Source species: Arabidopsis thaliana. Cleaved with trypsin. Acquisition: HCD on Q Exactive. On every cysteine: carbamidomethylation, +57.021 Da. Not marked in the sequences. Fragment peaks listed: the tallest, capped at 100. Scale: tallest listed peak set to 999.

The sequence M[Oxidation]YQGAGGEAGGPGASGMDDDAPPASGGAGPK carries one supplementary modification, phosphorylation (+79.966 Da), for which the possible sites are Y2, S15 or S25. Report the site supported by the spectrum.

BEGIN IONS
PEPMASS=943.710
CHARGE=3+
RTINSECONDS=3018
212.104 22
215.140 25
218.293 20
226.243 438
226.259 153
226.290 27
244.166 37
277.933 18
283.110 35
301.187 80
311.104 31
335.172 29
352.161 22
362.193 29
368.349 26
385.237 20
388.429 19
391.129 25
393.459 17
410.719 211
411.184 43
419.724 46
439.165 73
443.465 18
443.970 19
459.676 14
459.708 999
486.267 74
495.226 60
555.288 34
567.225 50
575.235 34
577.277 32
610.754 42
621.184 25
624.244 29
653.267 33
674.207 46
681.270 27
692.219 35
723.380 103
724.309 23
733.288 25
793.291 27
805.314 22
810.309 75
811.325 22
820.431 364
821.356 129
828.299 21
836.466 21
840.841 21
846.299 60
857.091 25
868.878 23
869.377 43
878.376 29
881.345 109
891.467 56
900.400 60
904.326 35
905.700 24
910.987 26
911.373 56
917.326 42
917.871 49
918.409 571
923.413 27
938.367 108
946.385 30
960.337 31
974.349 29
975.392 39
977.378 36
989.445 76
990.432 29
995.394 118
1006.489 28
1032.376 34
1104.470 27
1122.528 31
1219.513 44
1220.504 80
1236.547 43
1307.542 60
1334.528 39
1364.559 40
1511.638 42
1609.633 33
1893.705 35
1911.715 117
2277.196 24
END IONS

The observation of y10(2+) at 459.708, y9 at 821.356 and y10 at 918.409 is consistent with S25 and inconsistent with S15. The assignment to S25 agrees with y10(2+) at 459.708, y9 at 821.356 and y10 at 918.409, while the assignment to Y2 does not. With the modification at S25, the peptide reads M[Oxidation]YQGAGGEAGGPGASGMDDDAPPAS[Phospho]GGAGPK.

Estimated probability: 0.99
Matched peaks: internal GGP at 212.104; y2 at 244.166; a2 at 283.110; y3 at 301.187; b2 at 311.104; y9-H3PO4(2+) at 362.193; internal SGMD at 391.129; y10-H3PO4(2+) at 410.719; y9(2+) at 411.184; b3 at 439.165; y10(2+) at 459.708; y6 at 486.267; y11(2+) at 495.226; y7-H3PO4 at 555.288; b5 at 567.225; b6 at 624.244; y7 at 653.267; b7 at 681.270; y9-H3PO4 at 723.380; y8 at 724.309; y15(2+) at 733.288; b8-NH3 at 793.291; y17(2+) at 805.314; b8 at 810.309; y10-H3PO4 at 820.431; y9 at 821.356; y18(2+) at 840.841; y20-H3PO4(2+) at 868.878; y20-H3PO4(2+) isotope at 869.377; b9 at 881.345; y11-H3PO4 at 891.467; y10-H2O at 900.400; y20(2+) at 917.871; y10 at 918.409; b10 at 938.367; y21(2+) at 946.385; b11-H2O at 977.378; y11 at 989.445; b11 at 995.394; y12-H3PO4 at 1006.489; y12 at 1104.470; y13 at 1219.513; b14 at 1220.504; y14-H3PO4 at 1236.547; b15 at 1307.542; y14 at 1334.528; b16 at 1364.559; y17-H3PO4 at 1511.638; y17 at 1609.633; b21-H2O at 1893.705; b21 at 1911.715